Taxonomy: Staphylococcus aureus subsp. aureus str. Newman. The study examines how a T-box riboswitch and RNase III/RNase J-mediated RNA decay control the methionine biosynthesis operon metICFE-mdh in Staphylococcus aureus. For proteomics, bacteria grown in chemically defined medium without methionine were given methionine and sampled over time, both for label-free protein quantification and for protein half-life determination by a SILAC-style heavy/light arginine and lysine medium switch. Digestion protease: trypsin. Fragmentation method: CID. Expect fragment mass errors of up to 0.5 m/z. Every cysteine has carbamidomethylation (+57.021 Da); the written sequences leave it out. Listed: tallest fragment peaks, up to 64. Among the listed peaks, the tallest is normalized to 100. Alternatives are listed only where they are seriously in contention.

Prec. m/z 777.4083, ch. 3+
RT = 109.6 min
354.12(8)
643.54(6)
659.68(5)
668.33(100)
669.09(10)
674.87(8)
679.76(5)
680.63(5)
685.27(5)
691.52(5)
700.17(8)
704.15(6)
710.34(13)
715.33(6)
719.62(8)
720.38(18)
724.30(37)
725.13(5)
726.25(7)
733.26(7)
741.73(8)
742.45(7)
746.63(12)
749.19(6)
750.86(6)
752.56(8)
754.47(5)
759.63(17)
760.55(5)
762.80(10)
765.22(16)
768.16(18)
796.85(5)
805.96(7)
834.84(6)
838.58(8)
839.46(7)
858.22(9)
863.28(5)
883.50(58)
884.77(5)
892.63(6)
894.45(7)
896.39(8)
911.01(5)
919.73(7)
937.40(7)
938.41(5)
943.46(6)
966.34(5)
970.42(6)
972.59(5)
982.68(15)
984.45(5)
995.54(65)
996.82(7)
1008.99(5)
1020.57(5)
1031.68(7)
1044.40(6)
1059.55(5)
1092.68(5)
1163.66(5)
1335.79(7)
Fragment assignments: 720.38 [y6], 883.50 [y7], 982.68 [y8], 1335.79 [y12], 668.33 [y12++], 746.63 [y14++], 838.58 [y16++], 896.39 [b8], 995.54 [b9], 1163.66 [b11], 674.87 [b13++], 724.30 [b14++], 805.96 [b15++], 911.01 [b17++]
Matches:
1) KSYFEALGVPAGQVYPIAYEK (0.99)
PTMs: none
Calculated monoisotopic mass: 2329.1994 Da
Precursor error: +1.6 ppm
Taxon: Staphylococcus aureus
Neutral mass: 2329.203 Da
Stretches of unproven order: K1-E5, A6-L7, P10-A11, G12-Q13, P16-I17, A18-K21